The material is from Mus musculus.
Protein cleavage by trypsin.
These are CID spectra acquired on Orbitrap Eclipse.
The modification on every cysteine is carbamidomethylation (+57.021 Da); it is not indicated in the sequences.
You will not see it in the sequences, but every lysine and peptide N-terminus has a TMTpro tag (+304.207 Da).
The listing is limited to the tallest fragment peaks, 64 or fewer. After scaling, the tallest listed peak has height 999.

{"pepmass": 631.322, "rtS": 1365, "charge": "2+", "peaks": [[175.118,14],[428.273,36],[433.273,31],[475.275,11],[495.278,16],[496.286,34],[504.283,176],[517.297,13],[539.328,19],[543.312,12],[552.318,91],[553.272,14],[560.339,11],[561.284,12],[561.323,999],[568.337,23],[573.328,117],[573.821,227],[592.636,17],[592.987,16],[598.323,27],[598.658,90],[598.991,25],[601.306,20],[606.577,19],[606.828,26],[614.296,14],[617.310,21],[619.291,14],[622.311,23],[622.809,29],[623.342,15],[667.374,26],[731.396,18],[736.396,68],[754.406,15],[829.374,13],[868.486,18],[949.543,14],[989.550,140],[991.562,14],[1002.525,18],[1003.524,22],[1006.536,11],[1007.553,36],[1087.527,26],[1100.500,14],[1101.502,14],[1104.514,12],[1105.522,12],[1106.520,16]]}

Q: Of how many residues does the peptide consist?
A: It contains 7 residues.

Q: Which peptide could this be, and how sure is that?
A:
1. QAYS[Phospho]PRR | 0.95

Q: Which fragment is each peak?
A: b6-H3PO4 (989.550); b4-H3PO4 (736.396); y3 (428.273); b1 (433.273); prec-NH3 2+ (622.809); b3 (667.374); b6 (1087.527); prec-H2O 2+ (622.311); y6-H3PO4 (731.396); b6-H3PO4 2+ (495.278); y1 (175.118); y6 (829.374)

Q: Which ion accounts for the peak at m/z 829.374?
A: It is y6 at m/z 829.374: the last 6 residues (AYSPRR), charge 1+.